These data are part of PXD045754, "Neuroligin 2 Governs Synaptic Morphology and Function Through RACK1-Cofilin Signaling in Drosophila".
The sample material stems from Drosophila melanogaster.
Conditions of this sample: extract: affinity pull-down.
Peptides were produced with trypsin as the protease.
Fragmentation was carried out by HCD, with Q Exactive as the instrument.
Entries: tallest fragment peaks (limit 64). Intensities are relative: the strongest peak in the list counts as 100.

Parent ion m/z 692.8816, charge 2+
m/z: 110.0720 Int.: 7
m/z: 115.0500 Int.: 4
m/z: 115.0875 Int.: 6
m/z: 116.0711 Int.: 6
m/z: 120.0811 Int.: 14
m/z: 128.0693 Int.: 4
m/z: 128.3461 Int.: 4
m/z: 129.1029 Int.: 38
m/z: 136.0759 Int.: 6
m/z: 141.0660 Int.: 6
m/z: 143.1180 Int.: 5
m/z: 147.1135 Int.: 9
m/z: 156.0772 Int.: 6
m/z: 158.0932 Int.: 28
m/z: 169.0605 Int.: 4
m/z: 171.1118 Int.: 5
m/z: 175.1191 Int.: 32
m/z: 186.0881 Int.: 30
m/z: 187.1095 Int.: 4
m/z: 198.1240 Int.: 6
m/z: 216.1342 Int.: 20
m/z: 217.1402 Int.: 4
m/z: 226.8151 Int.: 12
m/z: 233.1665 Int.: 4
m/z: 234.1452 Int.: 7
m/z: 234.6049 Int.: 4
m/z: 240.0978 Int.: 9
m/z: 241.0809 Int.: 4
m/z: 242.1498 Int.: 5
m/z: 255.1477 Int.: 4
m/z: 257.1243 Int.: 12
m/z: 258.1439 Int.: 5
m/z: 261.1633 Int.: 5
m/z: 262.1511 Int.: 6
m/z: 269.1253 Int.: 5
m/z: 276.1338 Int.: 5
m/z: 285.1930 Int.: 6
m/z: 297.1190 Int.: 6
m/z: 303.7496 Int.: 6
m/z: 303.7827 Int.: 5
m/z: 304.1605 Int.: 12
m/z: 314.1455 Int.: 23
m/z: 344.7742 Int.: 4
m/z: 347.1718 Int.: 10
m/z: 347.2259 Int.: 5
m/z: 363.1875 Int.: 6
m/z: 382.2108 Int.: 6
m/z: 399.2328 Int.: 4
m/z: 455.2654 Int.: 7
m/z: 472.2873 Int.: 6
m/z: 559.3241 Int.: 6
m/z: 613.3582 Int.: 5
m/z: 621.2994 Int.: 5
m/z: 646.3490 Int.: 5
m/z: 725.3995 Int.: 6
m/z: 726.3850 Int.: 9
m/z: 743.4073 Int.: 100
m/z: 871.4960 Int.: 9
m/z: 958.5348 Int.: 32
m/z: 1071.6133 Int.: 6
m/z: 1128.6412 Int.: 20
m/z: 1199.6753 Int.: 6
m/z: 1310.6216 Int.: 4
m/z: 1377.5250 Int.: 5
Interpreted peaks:
| m/z | ion |
|---|---|
| 143.12 | int. GL-CO |
| 158.09 | a2+ |
| 169.06 | b2-NH3+ |
| 171.11 | int. GL |
| 175.12 | y1+ |
| 186.09 | b2+ |
| 198.12 | int. SK-H2O |
| 216.13 | int. SK |
| 217.14 | int. SK M+1 |
| 240.10 | b3-NH3+ |
| 242.15 | int. AGL |
| 257.12 | b3+ |
| 258.14 | int. GLS |
| 297.12 | b4-NH3+ |
| 314.15 | b4+ |
| 455.27 | y4-NH3+ |
| 472.29 | y4+ |
| 559.32 | y5+ |
| 646.35 | y6+ |
| 725.40 | y7-H2O+ |
| 726.39 | y7-NH3+ |
| 743.41 | y7+ |
| 871.50 | y8+ |
| 958.53 | y9+ |
| 1071.61 | y10+ |
| 1128.64 | y11+ |
| 1199.68 | y12+ |
Best hit: NAAGLSKPSSPSLR
Reliability: firm
Modifications: none
Mass error: +1.2 ppm
Bonds covered: 10 of 13
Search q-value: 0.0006
Observed mass: 1383.749 Da
Residues whose order the peaks leave open: N1-A2, P11-L13